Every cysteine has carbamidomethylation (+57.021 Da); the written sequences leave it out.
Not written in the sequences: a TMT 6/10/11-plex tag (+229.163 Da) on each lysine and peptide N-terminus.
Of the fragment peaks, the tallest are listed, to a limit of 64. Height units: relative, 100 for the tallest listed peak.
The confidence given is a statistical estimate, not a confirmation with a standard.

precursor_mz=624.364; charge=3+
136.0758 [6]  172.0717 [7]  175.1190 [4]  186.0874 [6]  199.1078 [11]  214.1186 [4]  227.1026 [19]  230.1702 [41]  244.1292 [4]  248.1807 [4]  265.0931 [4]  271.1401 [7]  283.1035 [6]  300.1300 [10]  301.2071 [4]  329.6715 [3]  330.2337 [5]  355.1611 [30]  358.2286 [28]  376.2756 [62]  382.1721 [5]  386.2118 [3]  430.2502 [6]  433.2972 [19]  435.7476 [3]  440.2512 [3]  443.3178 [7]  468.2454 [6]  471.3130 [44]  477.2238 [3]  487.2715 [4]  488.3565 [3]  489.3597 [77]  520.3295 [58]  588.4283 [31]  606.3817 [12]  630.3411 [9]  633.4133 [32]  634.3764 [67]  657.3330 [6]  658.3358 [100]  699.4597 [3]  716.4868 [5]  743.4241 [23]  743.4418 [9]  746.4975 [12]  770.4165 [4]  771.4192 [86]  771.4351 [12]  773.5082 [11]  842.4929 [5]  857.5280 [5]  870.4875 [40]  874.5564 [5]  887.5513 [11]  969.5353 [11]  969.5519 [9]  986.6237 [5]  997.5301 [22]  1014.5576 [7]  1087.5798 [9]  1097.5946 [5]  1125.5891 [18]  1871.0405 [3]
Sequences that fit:
* QLYHPEQLISGK	firm
PTMs: only the fixed ones | Formula: C80[13C]8H141N19[15N]2O23 | Theoretical neutral mass: 1870.0718 Da | Intensity explained: 48% | Cleavages seen: 10 of 11 | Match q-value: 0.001
Peak labels: 136.08 (immonium Y), 230.17 (whole tag), 330.23 (a1+), 355.16 (int(PEQ)), 358.23 (b1+), 376.28 (y1+), 433.30 (y2+), 443.32 (a2+), 468.25 (int(PEQL)), 471.31 (b2+), 520.33 (y3+), 606.38 (a3+), 633.41 (y4+), 634.38 (b3+), 743.44 (a4+), 746.50 (y5+), 771.44 (b4+), 857.53 (y6-NH3+), 874.56 (y6+), 969.54 (a6+), 997.53 (b6+), 1097.59 (a7+), 1125.59 (b7+)

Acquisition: Cleavage enzyme: trypsin. Acquisition instrument: Q Exactive. Peaks come from MaxQuant's processed lists, in which most multiply charged fragments are given as 1+.